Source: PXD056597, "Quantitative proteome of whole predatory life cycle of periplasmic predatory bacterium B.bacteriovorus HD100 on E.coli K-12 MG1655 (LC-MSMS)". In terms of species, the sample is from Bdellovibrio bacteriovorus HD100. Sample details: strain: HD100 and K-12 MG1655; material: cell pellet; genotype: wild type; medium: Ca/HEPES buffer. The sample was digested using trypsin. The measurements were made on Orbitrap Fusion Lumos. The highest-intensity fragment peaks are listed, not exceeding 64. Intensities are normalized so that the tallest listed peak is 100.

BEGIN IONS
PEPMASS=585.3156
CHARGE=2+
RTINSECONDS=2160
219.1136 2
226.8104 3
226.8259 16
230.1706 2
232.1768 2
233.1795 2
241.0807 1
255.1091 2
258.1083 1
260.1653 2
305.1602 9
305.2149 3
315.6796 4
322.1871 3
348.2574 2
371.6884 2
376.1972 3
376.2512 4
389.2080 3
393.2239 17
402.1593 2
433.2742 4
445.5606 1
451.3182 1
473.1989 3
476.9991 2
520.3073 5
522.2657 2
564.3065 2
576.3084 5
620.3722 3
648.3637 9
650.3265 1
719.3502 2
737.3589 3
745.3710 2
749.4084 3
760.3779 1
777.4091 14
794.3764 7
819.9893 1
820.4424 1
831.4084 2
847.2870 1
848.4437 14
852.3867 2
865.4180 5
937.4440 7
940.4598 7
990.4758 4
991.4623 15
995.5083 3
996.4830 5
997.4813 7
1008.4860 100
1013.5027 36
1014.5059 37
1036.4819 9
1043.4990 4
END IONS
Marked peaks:
322.1871 → y(2) +FR
393.2239 → y(3) +A
522.2657 → y(4) +E
650.3265 → y(5) +Q
737.3589 → y(6) +S
794.3764 → y(7) +G
376.2512 → b(1) +(+304.21)-A
433.2742 → b(2) +G
520.3073 → b(3) +S
648.3637 → b(4) +Q
777.4091 → b(5) +E
848.4437 → b(6) +A
995.5083 → b(7) +F
305.1602 → y(2)-NH3
376.1972 → y(3)-NH3
719.3502 → y(6)-H2O
760.3779 → b(5)-NH3
831.4084 → b(6)-NH3
348.2574 → a(1)
620.3722 → a(4)
749.4084 → a(5)
576.3084 → precursor-H2O 2+
402.1593 → int(GSQE)
305.2149 → intact tag
Likeliest peptide: (+304.21)-AGSQEAFR
Estimated confidence: very strong, 99%
Modified residues: a TMTpro tag on the N-terminus
Formula: C44[13C]7H81N13[15N]2O16
Monoisotopic mass: 1168.6161 Da
Cleavages seen: 7 of 7
Species: Bdellovibrio bacteriovorus
Order taken from the database: none